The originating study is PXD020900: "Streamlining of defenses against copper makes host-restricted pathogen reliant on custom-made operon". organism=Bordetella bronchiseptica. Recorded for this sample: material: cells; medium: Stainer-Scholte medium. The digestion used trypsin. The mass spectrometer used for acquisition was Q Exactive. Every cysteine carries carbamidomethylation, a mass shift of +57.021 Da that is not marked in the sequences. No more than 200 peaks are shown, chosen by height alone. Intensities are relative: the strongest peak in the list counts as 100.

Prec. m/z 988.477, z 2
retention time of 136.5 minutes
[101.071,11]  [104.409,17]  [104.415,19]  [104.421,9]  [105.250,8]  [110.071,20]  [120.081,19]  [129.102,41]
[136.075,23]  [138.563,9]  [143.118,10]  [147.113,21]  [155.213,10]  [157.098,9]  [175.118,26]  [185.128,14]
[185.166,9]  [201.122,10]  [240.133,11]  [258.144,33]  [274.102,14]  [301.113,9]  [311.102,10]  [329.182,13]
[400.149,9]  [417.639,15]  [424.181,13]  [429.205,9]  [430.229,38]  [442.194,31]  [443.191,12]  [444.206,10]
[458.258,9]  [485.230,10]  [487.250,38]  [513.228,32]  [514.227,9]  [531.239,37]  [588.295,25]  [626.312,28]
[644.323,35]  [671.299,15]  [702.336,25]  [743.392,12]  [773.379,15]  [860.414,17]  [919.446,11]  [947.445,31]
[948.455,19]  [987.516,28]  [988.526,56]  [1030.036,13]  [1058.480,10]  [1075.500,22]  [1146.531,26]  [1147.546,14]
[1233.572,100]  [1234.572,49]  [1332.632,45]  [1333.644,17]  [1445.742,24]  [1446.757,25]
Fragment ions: 147.11 [y1]; 430.23 [y4]; 487.25 [y5]; 588.30 [y6]; 702.34 [y7]; 773.38 [y8]; 860.41 [y9]; 947.45 [y10]; 1075.50 [y11]; 1146.53 [y12]; 1233.57 [y13]; 1332.63 [y14]; 1445.74 [y15]; 258.14 [b3]; 531.24 [b6]; 644.32 [b7]; 743.39 [b8]; 129.10 [y1-H2O]; 1058.48 [y11-NH3]; 240.13 [b3-H2O]; 442.19 [b5-H2O]; 513.23 [b6-H2O]; 626.31 [b7-H2O]; 185.13 [internal AL]; 201.12 [internal LS]; 274.10 [internal SDA]; 101.07 [Q immonium]; 514.23 [b6-H2O 13C]; 948.46 [y10 13C]; 1234.57 [y13 13C]; 1333.64 [y14 13C]; 1446.76 [y15 13C]
Candidate: SGLSDALVSAQSSANTGPGEK (confidence 0.99)
Mods: none
Backbone bonds with an ion: 14 of 20
Stretches of unproven order: S1-L3, S4-A6, P18-E20